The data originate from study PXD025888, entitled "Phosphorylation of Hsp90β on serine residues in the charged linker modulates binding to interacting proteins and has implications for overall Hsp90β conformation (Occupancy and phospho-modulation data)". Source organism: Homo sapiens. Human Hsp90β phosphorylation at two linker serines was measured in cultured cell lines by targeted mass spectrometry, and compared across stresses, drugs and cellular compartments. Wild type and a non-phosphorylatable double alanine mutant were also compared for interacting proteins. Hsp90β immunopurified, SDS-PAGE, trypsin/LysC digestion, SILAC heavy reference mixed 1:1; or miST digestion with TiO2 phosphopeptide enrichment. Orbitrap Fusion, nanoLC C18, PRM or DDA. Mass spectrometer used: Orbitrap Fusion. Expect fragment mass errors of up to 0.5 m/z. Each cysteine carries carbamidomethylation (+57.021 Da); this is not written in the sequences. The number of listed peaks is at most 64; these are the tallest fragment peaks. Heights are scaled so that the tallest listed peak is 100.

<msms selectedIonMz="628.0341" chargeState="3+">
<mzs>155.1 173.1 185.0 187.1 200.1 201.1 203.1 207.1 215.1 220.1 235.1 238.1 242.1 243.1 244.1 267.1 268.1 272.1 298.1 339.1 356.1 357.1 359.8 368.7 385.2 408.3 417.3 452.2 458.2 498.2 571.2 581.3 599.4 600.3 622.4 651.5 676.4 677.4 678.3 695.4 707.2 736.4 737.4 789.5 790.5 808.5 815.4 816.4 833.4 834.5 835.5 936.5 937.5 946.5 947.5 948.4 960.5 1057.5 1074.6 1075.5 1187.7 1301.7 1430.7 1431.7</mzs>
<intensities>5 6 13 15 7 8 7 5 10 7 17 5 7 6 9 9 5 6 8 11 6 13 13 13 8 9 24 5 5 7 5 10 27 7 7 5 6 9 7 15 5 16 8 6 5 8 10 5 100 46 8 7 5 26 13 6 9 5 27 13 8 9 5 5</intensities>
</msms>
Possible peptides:
#1 K[Label:13C(6)15N(2)]TTIENIQLPHTLLSR[Label:13C(6)15N(4)] (99%)
Mods: a heavy SILAC label on K1 and a heavy SILAC label on R16; Elemental formula: C70[13C]12H142N18[15N]6O25; Theoretical neutral mass: 1881.0803 Da; Precursor error: +0.1 ppm; Share of listed intensity explained: 67%; Organism: Homo sapiens; Observed mass: 1881.080 Da; Order taken from the database: K1-T2
Explained peaks:
m/z 185.0: y1 +R[Label:13C(6)15N(4)]
m/z 272.1: y2 +S
m/z 385.2: y3 +L
m/z 498.2: y4 +L
m/z 599.4: y5 +T
m/z 736.4: y6 +H
m/z 368.7: y6++
m/z 833.4: y7 +P
m/z 417.3: y7++
m/z 946.5: y8 +L
m/z 1074.6: y9 +Q
m/z 1187.7: y10 +I
m/z 1301.7: y11 +N
m/z 651.5: y11++
m/z 1430.7: y12 +E
m/z 238.1: b2 +K[Label:13C(6)15N(2)]T
m/z 339.1: b3 +T
m/z 452.2: b4 +I
m/z 581.3: b5 +E
m/z 695.4: b6 +N
m/z 808.5: b7 +I
m/z 936.5: b8 +Q
m/z 815.4: y7-H2O
m/z 1057.5: y9-NH3
m/z 220.1: b2-H2O
m/z 677.4: b6-H2O
m/z 600.3: y5 M+1
m/z 737.4: y6 M+1
m/z 834.5: y7 M+1
m/z 947.5: y8 M+1
m/z 1075.5: y9 M+1
m/z 1431.7: y12 M+1